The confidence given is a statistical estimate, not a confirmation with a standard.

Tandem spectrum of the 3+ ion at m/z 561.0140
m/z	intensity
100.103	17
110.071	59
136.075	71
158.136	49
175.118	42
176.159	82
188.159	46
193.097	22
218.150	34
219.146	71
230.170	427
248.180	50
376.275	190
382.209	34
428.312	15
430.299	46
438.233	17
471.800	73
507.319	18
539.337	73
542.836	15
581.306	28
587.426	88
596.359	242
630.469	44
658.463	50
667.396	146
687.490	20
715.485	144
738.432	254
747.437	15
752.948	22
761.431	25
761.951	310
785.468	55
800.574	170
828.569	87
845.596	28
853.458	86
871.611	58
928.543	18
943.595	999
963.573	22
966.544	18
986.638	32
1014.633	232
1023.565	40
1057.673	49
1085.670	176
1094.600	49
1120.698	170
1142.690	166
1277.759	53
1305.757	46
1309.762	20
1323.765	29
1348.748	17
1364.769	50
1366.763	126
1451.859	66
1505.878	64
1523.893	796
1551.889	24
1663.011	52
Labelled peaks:
136.075	immonium Y
230.170	whole tag
376.275	y1
539.337	y2
587.426	b1
596.359	y3
630.469	a2
658.463	b2
667.396	y4
687.490	a3
715.485	b3
738.432	y5
800.574	a4
828.569	b4
853.458	y6
943.595	b5
966.544	y7
986.638	a6
1014.633	b6
1023.565	y8
1057.673	a7
1085.670	b7
1094.600	y9
1142.690	b8
1277.759	a9
1305.757	b9
Best hit: [+229.1629]-K[+229.1629]AGLDAAGYK[+229.1629]
Assignment confidence: confident
Formula: C68[13C]12H132N15[15N]3O20
Backbone bonds with an ion: 9 of 9
Source protein: Hcy-binding domain-containing protein (NEMVEDRAFT_v1g236455, A7RLS1)
Organism: Nematostella vectensis
Neutral mass: 1680.020 Da
Peptide ends: one end was not made by the enzyme
Order not fixed by the main ion series: none

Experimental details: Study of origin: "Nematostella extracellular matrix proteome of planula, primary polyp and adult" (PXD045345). The biological material was derived from Nematostella vectensis. Recorded for this sample: material: decellularized mesoglea (extracellular matrix). Proteolysis: trypsin. Mass spectrometer: Q Exactive.